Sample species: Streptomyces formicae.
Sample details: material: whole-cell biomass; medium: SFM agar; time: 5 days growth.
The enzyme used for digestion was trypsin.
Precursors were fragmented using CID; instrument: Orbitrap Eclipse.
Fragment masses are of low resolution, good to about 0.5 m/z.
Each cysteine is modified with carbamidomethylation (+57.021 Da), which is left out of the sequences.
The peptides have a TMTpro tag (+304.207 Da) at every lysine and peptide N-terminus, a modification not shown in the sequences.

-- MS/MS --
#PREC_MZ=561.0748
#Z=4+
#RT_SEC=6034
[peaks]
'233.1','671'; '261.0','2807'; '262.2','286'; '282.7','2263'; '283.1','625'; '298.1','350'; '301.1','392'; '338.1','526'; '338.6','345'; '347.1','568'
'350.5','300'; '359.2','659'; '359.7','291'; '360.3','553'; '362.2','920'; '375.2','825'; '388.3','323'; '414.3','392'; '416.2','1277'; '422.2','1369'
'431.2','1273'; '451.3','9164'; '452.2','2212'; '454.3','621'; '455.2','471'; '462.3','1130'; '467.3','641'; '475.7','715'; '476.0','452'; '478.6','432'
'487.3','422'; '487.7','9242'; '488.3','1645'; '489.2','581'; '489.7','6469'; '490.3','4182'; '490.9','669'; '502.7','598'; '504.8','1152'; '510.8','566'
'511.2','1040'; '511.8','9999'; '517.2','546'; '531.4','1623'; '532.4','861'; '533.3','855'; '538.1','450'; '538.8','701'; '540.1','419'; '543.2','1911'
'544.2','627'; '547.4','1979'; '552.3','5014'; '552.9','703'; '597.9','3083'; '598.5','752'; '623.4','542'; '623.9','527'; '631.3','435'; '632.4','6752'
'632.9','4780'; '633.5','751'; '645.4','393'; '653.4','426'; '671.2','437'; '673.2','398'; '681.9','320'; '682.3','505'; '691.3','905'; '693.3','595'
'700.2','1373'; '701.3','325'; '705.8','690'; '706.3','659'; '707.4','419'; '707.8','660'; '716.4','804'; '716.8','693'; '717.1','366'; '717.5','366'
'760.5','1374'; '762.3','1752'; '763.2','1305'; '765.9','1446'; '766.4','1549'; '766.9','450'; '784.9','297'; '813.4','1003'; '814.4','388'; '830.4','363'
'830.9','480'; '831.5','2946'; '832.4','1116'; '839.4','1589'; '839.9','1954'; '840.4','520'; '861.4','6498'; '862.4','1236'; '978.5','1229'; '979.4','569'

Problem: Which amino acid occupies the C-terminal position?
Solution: Residue: lysine (K).

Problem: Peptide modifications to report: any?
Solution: Modifications to report: none.

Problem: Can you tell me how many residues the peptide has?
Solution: It contains 14 residues.

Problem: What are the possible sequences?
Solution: LLWNFPDATSVEIK, confident

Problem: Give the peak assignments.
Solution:
  282.7 y2^2
  451.3 y1
  452.2 y1 isotope
  531.4 b2
  547.4 y2-NH3
  632.4 y9^2
  693.3 y3
  716.4 b10-H2O^2
  765.9 b11-H2O^2
  813.4 b4-H2O
  831.5 b4
  832.4 b4 isotope
  839.9 b12^2
  978.5 b5
  979.4 b5 isotope